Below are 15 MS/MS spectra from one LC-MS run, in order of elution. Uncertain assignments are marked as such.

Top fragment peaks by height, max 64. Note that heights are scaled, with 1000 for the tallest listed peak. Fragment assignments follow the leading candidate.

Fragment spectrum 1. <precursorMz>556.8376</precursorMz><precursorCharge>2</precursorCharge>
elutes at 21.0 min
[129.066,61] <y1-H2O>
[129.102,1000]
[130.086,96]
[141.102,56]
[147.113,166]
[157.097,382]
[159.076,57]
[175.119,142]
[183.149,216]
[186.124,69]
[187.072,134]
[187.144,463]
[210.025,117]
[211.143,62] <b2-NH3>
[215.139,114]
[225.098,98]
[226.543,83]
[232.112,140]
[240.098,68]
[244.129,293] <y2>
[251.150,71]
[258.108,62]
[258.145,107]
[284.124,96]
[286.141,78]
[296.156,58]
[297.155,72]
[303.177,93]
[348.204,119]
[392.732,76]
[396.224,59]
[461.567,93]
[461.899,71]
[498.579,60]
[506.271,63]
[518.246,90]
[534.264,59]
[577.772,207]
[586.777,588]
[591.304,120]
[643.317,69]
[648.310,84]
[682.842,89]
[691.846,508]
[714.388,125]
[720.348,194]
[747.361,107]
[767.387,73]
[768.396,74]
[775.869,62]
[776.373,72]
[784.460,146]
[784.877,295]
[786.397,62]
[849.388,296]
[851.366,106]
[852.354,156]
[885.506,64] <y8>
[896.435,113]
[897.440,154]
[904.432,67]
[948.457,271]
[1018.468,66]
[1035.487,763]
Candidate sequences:
1. KVVIVSDKPQ, very weak

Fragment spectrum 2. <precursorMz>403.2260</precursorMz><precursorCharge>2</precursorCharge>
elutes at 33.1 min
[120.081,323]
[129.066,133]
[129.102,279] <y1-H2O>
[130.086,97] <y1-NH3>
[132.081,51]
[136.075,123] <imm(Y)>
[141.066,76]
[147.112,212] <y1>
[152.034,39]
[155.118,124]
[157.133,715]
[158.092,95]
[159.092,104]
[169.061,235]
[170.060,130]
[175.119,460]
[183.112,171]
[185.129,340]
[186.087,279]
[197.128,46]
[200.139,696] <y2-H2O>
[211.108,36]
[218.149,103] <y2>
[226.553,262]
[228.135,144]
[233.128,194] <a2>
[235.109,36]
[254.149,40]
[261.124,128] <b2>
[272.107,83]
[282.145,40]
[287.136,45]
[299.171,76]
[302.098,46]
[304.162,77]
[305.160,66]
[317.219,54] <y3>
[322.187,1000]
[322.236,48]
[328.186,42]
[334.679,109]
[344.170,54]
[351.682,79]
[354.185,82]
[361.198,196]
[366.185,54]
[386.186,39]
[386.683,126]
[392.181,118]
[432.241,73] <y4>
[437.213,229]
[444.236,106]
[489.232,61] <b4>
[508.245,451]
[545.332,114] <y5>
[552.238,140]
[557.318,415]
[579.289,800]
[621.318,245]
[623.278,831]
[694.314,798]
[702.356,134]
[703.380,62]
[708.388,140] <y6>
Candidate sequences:
1. PYIDVAK, strong
PTMs: none; Taxon: Fervidobacterium pennivorans

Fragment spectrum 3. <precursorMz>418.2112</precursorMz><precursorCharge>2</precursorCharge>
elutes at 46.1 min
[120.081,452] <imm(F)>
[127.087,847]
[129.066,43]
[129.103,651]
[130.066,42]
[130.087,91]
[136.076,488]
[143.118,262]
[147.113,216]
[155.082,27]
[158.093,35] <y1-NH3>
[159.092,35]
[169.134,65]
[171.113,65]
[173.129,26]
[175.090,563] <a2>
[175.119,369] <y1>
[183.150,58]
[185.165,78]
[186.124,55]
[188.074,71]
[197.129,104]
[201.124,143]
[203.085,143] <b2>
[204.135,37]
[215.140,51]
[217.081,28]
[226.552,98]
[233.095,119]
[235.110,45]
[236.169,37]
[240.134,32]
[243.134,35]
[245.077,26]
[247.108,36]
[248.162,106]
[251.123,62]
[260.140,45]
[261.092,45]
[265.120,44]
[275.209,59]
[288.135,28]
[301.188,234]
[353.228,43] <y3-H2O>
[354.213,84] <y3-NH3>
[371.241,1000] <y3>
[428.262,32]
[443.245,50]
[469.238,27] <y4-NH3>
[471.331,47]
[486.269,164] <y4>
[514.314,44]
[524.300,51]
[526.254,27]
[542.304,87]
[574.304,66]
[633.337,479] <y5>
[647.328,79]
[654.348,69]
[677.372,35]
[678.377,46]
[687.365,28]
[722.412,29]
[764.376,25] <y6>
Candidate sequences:
1. AMFDPVR, very strong
PTMs: none; Taxon: Fervidobacterium pennivorans

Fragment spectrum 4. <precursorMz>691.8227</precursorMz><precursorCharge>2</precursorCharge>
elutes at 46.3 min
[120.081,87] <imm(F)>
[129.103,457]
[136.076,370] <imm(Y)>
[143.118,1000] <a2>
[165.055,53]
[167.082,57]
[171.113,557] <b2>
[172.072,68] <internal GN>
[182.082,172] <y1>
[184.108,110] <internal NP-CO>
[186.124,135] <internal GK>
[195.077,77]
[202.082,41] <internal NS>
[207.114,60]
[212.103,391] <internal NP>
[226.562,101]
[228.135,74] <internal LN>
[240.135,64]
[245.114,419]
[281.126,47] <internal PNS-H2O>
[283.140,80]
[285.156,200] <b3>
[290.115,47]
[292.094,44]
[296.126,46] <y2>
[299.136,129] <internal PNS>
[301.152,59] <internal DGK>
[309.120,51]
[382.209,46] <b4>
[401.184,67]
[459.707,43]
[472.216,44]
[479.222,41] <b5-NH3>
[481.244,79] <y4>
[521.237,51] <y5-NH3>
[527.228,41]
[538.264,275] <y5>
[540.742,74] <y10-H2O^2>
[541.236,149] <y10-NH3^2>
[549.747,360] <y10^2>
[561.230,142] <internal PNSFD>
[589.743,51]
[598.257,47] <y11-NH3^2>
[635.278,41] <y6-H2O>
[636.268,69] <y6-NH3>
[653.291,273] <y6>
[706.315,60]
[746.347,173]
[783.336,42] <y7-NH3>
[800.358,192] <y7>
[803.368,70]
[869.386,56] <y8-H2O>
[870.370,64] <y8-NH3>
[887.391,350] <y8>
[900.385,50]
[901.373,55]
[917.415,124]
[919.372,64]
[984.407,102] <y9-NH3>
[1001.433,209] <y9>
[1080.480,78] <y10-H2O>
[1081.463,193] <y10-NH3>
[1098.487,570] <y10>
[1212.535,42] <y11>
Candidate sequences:
1. GLNPNSFDGKGNY, very strong
PTMs: none; Taxon: Fervidobacterium pennivorans

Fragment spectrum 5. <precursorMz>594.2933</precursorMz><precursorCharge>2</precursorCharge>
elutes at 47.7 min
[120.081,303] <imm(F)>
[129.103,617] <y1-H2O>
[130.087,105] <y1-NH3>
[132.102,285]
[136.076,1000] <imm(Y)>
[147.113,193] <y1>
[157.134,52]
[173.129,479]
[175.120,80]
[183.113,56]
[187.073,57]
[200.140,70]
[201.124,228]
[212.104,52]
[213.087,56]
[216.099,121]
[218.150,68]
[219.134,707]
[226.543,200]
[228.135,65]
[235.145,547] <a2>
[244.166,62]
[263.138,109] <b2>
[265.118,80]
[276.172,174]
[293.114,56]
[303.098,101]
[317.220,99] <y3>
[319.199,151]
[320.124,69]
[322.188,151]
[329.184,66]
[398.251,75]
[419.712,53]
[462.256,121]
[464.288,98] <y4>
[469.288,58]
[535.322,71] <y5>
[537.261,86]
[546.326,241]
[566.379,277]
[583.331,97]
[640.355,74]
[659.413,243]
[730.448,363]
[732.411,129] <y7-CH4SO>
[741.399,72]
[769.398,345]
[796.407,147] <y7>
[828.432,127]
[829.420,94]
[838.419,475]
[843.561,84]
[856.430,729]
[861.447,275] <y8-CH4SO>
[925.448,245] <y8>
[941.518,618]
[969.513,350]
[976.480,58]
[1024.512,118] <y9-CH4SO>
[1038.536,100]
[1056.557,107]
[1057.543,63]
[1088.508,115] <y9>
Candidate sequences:
1. VYENM(ox)AFGLK, strong
PTMs: oxidation on M5; Taxon: Fervidobacterium pennivorans

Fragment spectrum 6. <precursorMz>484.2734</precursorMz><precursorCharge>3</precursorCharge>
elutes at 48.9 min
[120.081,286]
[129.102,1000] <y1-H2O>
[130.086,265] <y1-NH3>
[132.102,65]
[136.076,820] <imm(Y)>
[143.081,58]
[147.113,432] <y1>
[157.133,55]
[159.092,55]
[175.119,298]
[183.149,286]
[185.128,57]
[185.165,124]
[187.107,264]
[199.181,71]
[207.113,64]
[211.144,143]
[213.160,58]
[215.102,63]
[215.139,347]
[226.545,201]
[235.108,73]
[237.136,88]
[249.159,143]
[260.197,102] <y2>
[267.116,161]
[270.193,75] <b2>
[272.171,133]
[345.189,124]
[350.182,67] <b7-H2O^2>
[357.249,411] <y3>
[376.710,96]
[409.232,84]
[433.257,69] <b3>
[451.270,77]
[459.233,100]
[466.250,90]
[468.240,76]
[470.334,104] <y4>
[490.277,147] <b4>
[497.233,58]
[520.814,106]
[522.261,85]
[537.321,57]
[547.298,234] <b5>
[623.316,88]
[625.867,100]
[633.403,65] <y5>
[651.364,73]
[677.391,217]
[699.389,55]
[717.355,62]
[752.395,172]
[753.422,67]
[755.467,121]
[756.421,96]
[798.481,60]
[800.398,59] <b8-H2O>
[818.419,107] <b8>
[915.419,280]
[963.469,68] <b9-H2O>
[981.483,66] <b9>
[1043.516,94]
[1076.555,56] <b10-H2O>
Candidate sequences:
1. RIYGGT(-h2o)STYLPIK, very weak
2. RIYGGTST(-h2o)YLPIK, very weak
3. RIYGGTS(-h2o)TYLPIK, very weak
The peaks do not settle the modification site.
Taxon: Fervidobacterium pennivorans

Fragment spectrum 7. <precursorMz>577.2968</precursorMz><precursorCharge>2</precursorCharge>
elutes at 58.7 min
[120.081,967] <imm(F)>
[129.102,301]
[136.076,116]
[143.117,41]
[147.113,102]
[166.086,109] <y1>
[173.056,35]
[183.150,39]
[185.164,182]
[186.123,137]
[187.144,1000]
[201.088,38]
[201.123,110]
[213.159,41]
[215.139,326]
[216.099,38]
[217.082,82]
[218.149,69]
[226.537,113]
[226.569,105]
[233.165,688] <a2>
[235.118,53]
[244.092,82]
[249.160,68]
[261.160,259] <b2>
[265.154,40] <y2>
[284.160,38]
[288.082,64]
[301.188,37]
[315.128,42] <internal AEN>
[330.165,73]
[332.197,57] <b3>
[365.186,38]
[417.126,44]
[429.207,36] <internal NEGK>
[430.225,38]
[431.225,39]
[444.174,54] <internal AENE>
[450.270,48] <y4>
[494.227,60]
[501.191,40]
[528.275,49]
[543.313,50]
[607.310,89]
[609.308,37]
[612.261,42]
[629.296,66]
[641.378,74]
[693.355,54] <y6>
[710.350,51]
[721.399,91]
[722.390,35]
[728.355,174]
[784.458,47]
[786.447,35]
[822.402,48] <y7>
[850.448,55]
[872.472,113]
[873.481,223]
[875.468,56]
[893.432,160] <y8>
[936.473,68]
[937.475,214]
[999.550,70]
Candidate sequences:
1. FLAENEGKVF, strong
PTMs: none; Taxon: Fervidobacterium pennivorans

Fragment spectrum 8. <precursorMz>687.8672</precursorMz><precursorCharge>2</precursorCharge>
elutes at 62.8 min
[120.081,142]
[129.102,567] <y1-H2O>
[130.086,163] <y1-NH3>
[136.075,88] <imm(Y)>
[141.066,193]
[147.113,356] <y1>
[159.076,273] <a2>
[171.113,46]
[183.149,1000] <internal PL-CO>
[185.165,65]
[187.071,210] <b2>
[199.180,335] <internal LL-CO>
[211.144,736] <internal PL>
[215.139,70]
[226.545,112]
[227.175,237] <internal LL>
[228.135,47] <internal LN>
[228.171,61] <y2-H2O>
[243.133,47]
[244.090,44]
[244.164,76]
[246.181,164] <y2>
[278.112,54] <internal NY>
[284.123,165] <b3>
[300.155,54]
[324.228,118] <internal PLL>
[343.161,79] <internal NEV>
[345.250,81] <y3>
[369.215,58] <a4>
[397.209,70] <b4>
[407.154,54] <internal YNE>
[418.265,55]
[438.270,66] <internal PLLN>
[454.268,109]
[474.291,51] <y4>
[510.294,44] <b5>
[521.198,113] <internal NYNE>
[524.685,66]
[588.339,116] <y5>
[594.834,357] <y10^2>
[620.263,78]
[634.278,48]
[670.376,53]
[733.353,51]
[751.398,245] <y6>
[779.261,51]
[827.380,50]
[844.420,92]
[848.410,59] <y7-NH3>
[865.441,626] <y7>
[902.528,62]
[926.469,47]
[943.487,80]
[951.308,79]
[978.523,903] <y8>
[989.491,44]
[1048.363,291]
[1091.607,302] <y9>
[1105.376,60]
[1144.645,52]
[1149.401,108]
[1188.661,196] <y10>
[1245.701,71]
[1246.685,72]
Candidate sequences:
1. GEPLLNYNEVVK, very strong
PTMs: none; Taxon: Fervidobacterium pennivorans

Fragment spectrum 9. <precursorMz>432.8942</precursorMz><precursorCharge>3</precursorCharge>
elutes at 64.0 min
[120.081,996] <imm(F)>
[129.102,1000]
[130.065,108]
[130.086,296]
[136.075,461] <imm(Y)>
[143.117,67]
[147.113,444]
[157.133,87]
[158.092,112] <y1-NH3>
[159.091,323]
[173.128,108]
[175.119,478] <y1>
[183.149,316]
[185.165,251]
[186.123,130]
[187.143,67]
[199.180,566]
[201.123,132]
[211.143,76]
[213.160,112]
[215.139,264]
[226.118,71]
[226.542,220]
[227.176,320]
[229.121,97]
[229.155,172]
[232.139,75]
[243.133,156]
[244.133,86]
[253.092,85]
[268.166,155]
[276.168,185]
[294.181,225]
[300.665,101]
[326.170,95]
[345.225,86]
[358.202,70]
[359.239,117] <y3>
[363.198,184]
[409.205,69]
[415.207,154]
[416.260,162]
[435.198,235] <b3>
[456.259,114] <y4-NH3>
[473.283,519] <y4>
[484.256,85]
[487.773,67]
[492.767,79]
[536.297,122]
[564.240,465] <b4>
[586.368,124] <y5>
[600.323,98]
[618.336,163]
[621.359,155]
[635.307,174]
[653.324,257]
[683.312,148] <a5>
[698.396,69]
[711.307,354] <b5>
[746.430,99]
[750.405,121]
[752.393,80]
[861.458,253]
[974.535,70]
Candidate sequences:
1. RYDEFLNALR, very strong
PTMs: none; Taxon: Fervidobacterium pennivorans

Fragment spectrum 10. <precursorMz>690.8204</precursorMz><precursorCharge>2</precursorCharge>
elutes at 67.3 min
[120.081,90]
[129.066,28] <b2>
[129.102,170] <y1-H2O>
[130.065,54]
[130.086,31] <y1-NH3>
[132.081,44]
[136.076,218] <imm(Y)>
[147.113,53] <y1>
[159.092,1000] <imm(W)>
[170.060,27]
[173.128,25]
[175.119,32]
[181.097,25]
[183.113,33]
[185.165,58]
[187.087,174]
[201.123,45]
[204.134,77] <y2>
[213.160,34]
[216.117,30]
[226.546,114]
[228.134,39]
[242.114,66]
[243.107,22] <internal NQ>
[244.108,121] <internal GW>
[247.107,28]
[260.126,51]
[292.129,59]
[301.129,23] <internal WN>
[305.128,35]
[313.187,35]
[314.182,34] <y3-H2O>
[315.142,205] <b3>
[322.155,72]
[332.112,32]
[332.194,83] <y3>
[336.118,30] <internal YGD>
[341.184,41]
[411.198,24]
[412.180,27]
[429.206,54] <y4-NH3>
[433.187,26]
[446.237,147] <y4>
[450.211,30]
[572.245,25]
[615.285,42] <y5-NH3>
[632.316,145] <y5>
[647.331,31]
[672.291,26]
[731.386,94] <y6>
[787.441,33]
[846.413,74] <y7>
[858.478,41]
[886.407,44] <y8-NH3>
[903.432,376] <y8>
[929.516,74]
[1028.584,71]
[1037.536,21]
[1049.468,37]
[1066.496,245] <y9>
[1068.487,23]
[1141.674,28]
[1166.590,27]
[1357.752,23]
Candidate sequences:
1. AGWYGDVWNQGK, very strong
PTMs: none; Taxon: Fervidobacterium pennivorans

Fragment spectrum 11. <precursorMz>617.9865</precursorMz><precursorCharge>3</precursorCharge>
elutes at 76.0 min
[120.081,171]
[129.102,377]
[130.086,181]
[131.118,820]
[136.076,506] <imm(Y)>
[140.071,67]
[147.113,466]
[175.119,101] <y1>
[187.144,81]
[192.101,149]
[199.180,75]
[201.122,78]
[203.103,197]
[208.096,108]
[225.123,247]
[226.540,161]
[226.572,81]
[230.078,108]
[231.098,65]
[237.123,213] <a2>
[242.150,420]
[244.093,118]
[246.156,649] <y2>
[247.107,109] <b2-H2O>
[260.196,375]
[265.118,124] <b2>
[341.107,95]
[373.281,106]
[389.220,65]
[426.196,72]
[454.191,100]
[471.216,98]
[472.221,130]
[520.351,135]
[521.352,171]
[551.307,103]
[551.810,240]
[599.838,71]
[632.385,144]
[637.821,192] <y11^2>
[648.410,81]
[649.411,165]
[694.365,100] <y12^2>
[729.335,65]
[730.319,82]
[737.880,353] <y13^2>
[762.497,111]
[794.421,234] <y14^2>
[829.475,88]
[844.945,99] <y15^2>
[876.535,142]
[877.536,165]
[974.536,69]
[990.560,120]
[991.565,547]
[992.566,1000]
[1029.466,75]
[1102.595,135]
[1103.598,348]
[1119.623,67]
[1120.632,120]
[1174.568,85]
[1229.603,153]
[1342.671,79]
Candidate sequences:
1. YTISIGTIEERVEDAR, strong
PTMs: none; Taxon: Fervidobacterium pennivorans

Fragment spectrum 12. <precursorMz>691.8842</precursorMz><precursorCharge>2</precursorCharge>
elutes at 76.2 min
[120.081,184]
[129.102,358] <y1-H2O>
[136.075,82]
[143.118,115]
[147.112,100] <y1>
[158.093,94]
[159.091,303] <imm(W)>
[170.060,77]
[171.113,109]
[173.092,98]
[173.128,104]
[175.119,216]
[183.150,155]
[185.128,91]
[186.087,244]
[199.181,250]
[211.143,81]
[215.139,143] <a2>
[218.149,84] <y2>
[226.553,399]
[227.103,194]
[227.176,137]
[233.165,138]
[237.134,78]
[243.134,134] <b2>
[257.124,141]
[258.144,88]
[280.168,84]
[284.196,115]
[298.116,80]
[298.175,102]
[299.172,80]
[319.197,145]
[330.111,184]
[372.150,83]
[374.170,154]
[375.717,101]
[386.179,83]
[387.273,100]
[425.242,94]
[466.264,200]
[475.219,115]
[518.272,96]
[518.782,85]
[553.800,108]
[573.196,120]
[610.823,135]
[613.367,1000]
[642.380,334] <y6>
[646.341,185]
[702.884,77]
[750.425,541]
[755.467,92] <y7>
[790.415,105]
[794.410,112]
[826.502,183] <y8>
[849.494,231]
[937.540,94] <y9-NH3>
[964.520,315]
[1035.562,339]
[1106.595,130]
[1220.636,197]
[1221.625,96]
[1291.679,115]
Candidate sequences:
1. IEWQAIPVVQ(deam)AK, moderate

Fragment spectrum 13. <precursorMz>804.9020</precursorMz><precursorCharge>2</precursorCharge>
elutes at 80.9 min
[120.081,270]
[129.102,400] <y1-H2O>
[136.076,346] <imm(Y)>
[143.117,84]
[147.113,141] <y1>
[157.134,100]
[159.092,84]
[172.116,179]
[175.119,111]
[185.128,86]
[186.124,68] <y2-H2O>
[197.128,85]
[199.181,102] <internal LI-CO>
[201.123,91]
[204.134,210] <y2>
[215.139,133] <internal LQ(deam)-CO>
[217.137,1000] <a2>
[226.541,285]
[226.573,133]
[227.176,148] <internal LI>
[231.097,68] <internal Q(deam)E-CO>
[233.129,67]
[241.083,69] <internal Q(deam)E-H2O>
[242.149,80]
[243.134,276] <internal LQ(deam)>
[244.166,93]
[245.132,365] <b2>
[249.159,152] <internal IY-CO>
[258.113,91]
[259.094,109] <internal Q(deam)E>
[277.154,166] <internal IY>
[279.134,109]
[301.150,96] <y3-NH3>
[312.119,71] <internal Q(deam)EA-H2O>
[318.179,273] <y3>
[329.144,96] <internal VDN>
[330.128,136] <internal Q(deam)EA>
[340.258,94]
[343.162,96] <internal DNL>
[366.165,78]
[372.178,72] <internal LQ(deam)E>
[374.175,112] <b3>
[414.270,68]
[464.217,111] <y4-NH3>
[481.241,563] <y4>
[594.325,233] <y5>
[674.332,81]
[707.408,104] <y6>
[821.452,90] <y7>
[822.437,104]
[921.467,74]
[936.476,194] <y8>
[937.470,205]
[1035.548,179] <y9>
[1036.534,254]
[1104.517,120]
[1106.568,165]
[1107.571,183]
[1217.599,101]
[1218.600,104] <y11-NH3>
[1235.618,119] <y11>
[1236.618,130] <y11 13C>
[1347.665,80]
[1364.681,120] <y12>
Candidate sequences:
1. MLQ(deam)EAVDNLIYNGK, moderate
2. MLQEAVDN(deam)LIYNGK, very weak
The peaks do not settle the modification site.
Taxon: Fervidobacterium pennivorans

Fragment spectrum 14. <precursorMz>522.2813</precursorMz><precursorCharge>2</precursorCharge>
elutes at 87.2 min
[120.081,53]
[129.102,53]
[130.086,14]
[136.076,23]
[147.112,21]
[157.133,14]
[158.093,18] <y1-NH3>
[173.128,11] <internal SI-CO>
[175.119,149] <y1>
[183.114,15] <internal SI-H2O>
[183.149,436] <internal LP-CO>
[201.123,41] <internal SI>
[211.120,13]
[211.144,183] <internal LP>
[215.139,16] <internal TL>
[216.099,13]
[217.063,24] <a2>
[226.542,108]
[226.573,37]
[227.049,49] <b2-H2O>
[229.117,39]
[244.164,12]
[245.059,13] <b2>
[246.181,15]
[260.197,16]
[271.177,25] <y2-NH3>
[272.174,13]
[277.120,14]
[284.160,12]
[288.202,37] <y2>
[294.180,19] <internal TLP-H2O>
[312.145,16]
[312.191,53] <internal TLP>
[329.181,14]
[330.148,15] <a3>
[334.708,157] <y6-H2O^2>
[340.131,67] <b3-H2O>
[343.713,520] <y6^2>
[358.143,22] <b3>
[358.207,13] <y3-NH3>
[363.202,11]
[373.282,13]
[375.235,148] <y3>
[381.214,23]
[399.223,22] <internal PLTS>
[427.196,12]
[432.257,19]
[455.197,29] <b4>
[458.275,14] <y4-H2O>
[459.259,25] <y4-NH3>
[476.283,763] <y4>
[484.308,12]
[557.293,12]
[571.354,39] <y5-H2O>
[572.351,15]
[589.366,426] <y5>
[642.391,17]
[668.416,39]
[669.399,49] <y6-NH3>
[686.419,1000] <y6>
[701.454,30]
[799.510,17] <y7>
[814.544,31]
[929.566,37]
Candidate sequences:
1. C(pyrocam)TLPLTSIR, moderate

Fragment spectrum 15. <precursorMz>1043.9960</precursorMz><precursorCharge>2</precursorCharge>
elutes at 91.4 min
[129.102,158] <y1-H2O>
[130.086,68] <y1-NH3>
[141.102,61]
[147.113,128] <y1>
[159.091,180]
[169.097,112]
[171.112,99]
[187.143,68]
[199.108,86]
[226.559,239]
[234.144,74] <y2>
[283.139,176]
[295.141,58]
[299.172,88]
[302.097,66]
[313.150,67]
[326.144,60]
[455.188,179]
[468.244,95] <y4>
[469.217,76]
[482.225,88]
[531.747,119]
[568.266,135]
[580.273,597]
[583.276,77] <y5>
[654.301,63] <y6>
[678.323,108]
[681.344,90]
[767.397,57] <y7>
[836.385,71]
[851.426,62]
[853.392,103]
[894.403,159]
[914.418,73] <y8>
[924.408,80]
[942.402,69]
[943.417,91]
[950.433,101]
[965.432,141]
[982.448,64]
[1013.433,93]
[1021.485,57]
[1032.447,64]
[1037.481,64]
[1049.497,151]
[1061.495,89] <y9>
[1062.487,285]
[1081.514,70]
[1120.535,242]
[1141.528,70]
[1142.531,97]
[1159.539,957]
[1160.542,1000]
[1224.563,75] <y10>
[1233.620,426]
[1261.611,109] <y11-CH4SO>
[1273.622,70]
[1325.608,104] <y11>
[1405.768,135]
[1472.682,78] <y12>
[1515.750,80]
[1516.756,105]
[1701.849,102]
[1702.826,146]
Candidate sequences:
1. LSPTNTFTYFM(ox)LADAYSK picked at isotope +1, strong
PTMs: oxidation on M11; Taxon: Fervidobacterium pennivorans

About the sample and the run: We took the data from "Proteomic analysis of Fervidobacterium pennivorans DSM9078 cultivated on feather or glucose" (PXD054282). Sample source (organism): Fervidobacterium pennivorans DSM 9078. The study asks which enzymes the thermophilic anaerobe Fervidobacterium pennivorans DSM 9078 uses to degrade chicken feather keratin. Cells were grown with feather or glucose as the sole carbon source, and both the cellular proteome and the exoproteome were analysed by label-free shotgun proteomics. Proteins were extracted by bead-beating, briefly run into SDS-PAGE as a single band, alkylated and digested with trypsin. Peptides were analysed on an Orbitrap Exploris 480 in data-dependent mode and quantified by spectral counting. Digestion enzyme: trypsin. Run on Orbitrap Exploris 480.